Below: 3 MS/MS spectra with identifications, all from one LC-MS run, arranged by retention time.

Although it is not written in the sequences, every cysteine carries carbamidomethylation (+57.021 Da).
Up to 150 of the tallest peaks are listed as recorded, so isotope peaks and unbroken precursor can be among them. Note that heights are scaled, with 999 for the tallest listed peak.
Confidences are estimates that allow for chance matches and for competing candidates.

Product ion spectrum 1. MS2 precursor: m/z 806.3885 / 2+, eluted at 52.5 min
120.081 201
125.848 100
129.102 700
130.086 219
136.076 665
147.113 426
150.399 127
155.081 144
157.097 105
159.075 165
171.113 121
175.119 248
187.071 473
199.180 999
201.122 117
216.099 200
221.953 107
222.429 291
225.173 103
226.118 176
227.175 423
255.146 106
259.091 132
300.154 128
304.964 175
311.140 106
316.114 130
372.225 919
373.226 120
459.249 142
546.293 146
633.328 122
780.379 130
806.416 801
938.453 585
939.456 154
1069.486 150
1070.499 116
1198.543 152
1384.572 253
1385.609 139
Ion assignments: 120.08 (F immonium); 129.10 (y1-H2O+); 130.09 (y1-NH3+); 147.11 (y1+); 159.08 (internal-GT); 171.11 (internal-LG); 187.07 (internal-GE); 199.18 (a2+); 226.12 (internal-PQ); 227.18 (b2+); 259.09 (internal-EE); 300.15 (internal-LGE); 316.11 (internal-GEE); 372.23 (y3+); 373.23 (y3+ isotope); 459.25 (y4+); 546.29 (y5+); 633.33 (y6+); 780.38 (y7+); 938.45 (y9+); 939.46 (y9+ isotope); 1069.49 (y10+); 1198.54 (y11+)
Proposed peptide: ILGEEMGTFSSSPQK as its M+1 isotope, confident, 99%

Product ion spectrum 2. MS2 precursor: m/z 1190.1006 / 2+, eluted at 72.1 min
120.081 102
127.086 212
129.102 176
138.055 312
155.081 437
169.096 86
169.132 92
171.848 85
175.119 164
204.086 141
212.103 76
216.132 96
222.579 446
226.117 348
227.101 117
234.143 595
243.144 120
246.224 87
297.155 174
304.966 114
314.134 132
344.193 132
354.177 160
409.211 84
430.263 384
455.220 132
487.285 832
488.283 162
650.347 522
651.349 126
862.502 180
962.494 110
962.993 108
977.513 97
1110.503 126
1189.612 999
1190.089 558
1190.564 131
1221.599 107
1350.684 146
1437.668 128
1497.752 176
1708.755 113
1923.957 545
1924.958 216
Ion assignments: 120.08 (F immonium); 127.09 (a2+); 129.10 (y1-H2O+); 155.08 (b2+); 169.10 (internal-PA); 216.13 (y2-H2O+); 226.12 (b3+); 227.10 (internal-PE); 234.14 (y2+); 297.16 (internal-PAQ); 314.13 (internal-PES); 354.18 (b4+); 430.26 (y4+); 455.22 (b5+); 487.29 (y5+); 650.35 (y6+); 651.35 (y6+ isotope); 862.50 (y8+); 977.51 (y9+); 1221.60 (y11+)
Proposed peptide: GPAQTPESLFKEDDVLYGPVSK as its M+2 isotope, confident, 99%

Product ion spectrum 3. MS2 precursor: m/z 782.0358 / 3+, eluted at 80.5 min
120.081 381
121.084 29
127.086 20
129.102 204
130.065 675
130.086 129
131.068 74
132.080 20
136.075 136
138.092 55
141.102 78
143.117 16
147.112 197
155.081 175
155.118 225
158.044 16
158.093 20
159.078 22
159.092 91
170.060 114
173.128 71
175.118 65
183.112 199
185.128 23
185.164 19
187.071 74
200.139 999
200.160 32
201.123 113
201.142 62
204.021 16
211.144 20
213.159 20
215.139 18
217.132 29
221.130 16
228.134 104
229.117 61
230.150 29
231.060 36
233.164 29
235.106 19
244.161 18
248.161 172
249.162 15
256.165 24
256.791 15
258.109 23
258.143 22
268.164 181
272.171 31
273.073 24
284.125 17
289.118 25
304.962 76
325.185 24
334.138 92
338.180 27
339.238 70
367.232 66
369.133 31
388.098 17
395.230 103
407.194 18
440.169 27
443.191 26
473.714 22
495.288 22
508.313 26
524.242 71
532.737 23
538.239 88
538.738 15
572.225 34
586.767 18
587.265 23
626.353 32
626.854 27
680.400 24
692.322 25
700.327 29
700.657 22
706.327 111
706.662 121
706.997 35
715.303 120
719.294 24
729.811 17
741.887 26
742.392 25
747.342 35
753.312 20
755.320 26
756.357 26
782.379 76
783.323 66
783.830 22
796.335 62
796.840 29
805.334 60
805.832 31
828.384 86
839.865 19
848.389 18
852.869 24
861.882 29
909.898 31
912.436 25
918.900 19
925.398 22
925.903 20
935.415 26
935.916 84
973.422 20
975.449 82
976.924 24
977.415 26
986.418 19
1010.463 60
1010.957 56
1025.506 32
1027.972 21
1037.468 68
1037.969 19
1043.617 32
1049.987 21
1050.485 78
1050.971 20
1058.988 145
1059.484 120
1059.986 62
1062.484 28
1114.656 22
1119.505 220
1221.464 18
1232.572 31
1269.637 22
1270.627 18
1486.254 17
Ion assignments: 120.08 (F immonium); 121.08 (F immonium isotope); 129.10 (y1-H2O+); 130.09 (y1-NH3+); 147.11 (y1+); 200.14 (a2+); 201.14 (a2+ isotope); 228.13 (b2+); 230.15 (y2-H2O+); 248.16 (y2+); 249.16 (y2+ isotope); 268.16 (internal-LPG); 325.19 (b3+); 367.23 (internal-PGLV); 395.23 (y3+); 495.29 (b5+); 508.31 (y4+); 680.40 (y6+); 706.33 (y19+++); 706.66 (y19+++ isotope); 707.00 (y19+++ 2nd isotope); 925.40 (y16++); 925.90 (y16++ isotope); 973.42 (y17-NH3++); 1010.46 (y18++); 1010.96 (y18++ isotope); 1025.51 (y9+); 1049.99 (y19-H2O++); 1050.49 (y19-NH3++); 1058.99 (y19++); 1059.48 (y19++ isotope); 1059.99 (y19++ 2nd isotope); 1269.64 (y11+)
Proposed peptide: NLPGLVQEGEPFSEEATLFTK + a calcium ion in place of two protons (+37.947 Da) (site open), probable, 90%

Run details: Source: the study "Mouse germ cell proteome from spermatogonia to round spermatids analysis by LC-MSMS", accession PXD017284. The specimen is from Mus musculus. Conditions of this sample: material: male germ cells; fraction: fraction 2. The proteins were cleaved with trypsin. MS/MS on Q Exactive HF, fragmentation by HCD.